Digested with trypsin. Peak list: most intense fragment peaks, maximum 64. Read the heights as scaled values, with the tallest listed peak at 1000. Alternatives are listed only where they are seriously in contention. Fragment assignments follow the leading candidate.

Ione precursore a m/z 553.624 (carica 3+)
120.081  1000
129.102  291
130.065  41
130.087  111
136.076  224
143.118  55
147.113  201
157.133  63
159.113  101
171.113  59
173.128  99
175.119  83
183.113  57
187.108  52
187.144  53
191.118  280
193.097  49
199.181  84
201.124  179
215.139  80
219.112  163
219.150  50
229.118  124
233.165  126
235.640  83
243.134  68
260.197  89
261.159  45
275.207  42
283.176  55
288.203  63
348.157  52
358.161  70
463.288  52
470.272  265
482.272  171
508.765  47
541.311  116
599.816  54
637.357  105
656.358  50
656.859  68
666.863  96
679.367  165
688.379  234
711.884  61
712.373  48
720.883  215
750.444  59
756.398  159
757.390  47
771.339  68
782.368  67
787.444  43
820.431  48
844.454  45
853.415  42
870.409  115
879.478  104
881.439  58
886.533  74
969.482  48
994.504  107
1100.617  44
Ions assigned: 147.113 y1+ +K; 275.207 y2+ +K; 463.288 y4+ +ST; 679.367 y6+ +TD; 599.816 y11++; 656.358 y12++ +L; 720.883 y13++ +E; 756.398 y14++ +A; 219.112 b2+ +FA; 348.157 b3+ +E; 782.368 b7+; 881.439 b8+ +V; 129.102 y1-H2O+; 130.087 y1-NH3+; 711.884 y13-H2O++; 712.373 y13-NH3++; 191.118 a2+; 120.081 immonium F; 656.859 y12++ 13C
Candidate peptides:
- FAELLGEVVTDSTKK, carrying a sodium ion in place of a proton (+21.982 Da) at an undetermined site	90%